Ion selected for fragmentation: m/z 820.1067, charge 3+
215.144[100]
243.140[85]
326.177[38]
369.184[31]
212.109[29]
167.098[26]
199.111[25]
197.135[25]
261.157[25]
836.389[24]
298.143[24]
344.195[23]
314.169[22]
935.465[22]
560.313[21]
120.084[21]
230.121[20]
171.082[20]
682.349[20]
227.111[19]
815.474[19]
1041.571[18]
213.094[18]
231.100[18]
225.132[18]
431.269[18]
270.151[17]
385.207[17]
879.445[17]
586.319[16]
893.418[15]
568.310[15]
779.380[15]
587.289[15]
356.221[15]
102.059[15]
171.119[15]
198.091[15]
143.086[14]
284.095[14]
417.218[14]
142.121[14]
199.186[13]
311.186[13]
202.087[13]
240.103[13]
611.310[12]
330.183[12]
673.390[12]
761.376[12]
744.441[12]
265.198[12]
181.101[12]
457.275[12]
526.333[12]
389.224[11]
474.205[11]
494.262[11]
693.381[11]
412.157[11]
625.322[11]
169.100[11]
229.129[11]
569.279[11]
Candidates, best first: {"EILETLPTAFSTNPEAAIEAVNK": "90%"}
Modifications: none
Precursor mass error: +14.0 ppm
Matched intensity: 42%
Bonds covered: 10 of 22
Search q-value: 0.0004
Measured neutral mass: 2457.298 Da
Explained peaks:
  102.059 a1
  120.084 immonium F
  215.144 a2
  225.132 b2-H2O
  243.140 b2
  261.157 y2
  270.151 int. PTA
  298.143 int. PEA
  356.221 b3
  369.184 int. PEAA
  417.218 int. PTAF
  431.269 y4
  457.275 int. ILET
  560.313 y5
  568.310 b5-H2O
  586.319 b5
  611.310 int. PEAAIE
  673.390 y6
  744.441 y7
  815.474 y8
  1041.571 y10

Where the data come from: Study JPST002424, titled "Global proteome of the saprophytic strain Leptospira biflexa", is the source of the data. Recorded for this sample: organism: Leptospira biflexa; strain: serovar Patoc strain Patoc 1 (Paris); fraction: gel section 9. Protein cleavage by trypsin. Mass spectrometer: Q Exactive.